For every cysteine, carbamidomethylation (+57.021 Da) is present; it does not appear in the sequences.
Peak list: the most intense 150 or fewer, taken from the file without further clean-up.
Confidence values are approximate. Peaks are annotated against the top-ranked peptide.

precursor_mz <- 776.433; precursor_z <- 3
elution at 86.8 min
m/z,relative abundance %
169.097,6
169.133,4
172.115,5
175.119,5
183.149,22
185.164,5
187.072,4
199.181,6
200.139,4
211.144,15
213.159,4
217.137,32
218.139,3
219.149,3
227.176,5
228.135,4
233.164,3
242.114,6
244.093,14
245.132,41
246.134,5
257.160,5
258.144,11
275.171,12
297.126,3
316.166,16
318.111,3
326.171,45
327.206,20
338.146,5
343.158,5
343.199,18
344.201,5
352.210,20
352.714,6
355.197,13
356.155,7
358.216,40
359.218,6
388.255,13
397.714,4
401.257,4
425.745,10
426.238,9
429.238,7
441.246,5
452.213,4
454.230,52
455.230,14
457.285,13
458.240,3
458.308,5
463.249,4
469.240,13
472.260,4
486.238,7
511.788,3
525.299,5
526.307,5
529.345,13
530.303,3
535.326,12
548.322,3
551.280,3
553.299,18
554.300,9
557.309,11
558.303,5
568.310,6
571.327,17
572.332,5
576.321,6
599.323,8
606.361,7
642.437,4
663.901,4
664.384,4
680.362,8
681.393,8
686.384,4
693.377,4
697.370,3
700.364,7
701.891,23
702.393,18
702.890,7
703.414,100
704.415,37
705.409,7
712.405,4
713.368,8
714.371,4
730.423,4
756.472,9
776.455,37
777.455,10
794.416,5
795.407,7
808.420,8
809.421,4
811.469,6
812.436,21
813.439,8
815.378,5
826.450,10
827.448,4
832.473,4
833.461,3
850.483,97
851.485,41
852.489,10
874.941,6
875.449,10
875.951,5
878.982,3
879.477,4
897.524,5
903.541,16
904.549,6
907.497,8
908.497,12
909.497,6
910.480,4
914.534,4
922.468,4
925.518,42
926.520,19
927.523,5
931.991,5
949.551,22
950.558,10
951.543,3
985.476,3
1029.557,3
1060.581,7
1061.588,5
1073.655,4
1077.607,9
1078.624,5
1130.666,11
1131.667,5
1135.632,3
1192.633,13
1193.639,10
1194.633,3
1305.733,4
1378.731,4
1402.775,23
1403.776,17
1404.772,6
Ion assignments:
y2 +QK: 275.171
y3 +L: 388.255
y4 +F: 535.326
y5 +A: 606.361
y6 +P: 703.414
y6^2: 352.210
y7 +F: 850.483
y7^2: 425.745
y8 +V: 949.551
y9 +Q: 1077.607
y10 +D: 1192.633
y12 +PL: 1402.775
y12^2: 701.891
y16^2: 878.982
b2 +MI: 245.132
b3 +L: 358.216
b4 +V: 457.285
b5 +N: 571.327
b8 +PSG: 812.436
b9 +I: 925.518
b13: 1378.731
y2-H2O: 257.160
y2-NH3: 258.144
y6-NH3: 686.384
y7-NH3: 833.461
y9-NH3: 1060.581
y12-NH3^2: 693.377
b8-H2O: 794.416
b8-NH3: 795.407
b9-NH3: 908.497
a2: 217.137
a9: 897.524
internal-PA: 169.097
internal-IP-CO: 183.149
internal-LV-CO: 185.164
internal-IL-CO: 199.181
internal-QV-CO: 200.139
internal-IP: 211.144
internal-LV: 213.159
internal-IL: 227.176
internal-QV: 228.135
internal-PSG: 242.114
internal-DQ: 244.093
internal-FPA: 316.166
internal-PLD: 326.171
internal-DQV: 343.158
internal-PSGI: 355.197
internal-NPSG: 356.155
internal-PLDQ: 454.230
internal-PLDQV: 553.299
internal-PAFLQ: 557.309
internal-PLDQVF: 700.364
a2 isotope: 218.139
b2 isotope: 246.134
y6^2 isotope: 352.714
b3 isotope: 359.218
internal-PLDQ isotope: 455.230
internal-PLDQV isotope: 554.300
b5 isotope: 572.332
y12^2 isotope: 702.393
y12^2 2nd isotope: 702.890
y6 isotope: 704.415
b8 isotope: 813.439
y7 isotope: 851.485
y7 2nd isotope: 852.489
y16^2 isotope: 879.477
b9-NH3 isotope: 909.497
b9 isotope: 926.520
b9 2nd isotope: 927.523
y8 isotope: 950.558
y9-NH3 isotope: 1061.588
y10 isotope: 1193.639
y10 2nd isotope: 1194.633
y12 isotope: 1403.776
y12 2nd isotope: 1404.772
Plausible peptides:
- MILVNPSGIPLDQVFPAFLQK: 99%
PTMs: none | Theoretical neutral mass: 2326.2759 Da | Cleavages seen: 15 of 20 | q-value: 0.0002 | Measured neutral mass: 2326.277 Da

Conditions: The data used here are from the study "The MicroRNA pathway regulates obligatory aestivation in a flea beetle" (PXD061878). Sample source (organism): Psylliodes chrysocephalus. Conditions of this sample: material: whole body, adult females (pool of 4). Protease: trypsin. Which instrument and fragmentation? Q Exactive and HCD.